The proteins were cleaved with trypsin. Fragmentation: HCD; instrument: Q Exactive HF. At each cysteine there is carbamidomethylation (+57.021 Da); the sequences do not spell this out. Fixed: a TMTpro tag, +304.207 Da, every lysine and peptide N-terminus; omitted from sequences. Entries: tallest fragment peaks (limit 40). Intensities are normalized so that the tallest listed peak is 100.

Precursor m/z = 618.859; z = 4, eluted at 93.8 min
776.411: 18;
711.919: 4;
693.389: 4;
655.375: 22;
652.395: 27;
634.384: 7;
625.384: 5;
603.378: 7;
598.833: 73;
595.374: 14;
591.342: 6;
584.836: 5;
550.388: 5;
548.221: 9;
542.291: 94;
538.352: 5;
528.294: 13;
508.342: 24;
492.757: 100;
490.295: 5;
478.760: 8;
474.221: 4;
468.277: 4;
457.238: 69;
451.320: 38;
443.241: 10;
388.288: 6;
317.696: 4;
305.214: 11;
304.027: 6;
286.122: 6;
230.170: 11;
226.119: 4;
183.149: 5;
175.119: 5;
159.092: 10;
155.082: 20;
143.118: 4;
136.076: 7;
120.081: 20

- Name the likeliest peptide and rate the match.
  1. VGEGEHAVLLLPGMLGSGK (99%)

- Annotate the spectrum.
  451.320 is y1; 508.342 is y2; 595.374 is y3; 652.395 is y4; 776.411 is b5; 457.238 is b6^2; 492.757 is b7^2; 542.291 is b8^2; 598.833 is b9^2; 655.375 is b10^2; 711.919 is b11^2; 634.384 is y4-H2O; 317.696 is y4-H2O^2; 155.082 is internal PG; 286.122 is internal PGM; 305.214 is tag ion

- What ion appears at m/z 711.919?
  The peak at m/z 711.919 belongs to b11^2, i.e. the first 11 residues (VGEGEHAVLLL), charge 2+.

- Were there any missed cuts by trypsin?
  Zero.